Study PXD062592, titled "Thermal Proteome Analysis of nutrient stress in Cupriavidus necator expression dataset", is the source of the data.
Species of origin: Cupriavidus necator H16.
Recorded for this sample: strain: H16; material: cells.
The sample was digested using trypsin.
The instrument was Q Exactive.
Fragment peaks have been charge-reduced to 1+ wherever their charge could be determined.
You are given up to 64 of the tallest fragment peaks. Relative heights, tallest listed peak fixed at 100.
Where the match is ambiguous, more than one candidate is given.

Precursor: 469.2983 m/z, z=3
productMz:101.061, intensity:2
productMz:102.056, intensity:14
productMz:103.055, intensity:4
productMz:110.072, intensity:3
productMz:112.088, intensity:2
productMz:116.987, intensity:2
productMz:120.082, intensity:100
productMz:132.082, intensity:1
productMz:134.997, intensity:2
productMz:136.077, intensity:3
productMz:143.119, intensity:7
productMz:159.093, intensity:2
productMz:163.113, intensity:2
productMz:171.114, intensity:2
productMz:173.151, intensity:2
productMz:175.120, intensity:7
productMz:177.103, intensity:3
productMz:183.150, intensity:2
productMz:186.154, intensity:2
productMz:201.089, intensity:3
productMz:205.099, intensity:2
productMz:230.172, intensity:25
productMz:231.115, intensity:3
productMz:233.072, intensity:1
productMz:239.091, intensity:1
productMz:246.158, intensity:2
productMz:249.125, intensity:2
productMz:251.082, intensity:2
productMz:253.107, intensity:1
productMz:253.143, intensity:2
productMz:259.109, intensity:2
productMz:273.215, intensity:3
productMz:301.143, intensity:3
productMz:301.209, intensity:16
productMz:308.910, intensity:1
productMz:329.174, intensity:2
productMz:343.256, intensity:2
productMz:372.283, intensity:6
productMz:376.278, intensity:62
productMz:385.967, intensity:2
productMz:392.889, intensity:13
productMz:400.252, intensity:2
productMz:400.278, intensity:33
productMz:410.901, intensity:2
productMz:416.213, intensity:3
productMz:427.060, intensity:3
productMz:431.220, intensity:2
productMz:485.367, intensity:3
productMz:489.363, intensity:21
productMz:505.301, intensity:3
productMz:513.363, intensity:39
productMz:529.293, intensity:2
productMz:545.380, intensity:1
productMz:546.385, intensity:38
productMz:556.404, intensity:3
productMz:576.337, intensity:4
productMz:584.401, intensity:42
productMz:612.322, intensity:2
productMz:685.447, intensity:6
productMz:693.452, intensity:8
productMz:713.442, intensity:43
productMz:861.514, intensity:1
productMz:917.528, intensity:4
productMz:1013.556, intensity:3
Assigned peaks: 102.056: imm. E, 120.082: imm. F, 143.119: int(GL-28), 171.114: int(GL), 177.103: int(FG-28), 201.089: int(AE), 205.099: int(FG), 230.172: whole tag, 273.215: a1, 301.209: b1, 372.283: a2, 376.278: y1, 400.278: b2, 485.367: a3, 489.363: y2, 513.363: b3, 546.385: y3, 556.404: a4, 584.401: b4, 685.447: a5, 693.452: y4, 713.442: b5, 917.528: b7
Hits:
1. [+229.1629]-AVLAEFGLK[+229.1629]	99%
Molecular formula: C61[13C]8H114N12[15N]2O16
Calculated monoisotopic mass: 1404.8746 Da
Mass error: -1.1 ppm
Intensity explained: 82%
Cleavages seen: 8 of 8
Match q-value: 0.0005
Protein: Glutamate--tRNA ligase (gltX, Q0K926)
Position in protein: 417-425
Precursor neutral mass: 1404.873 Da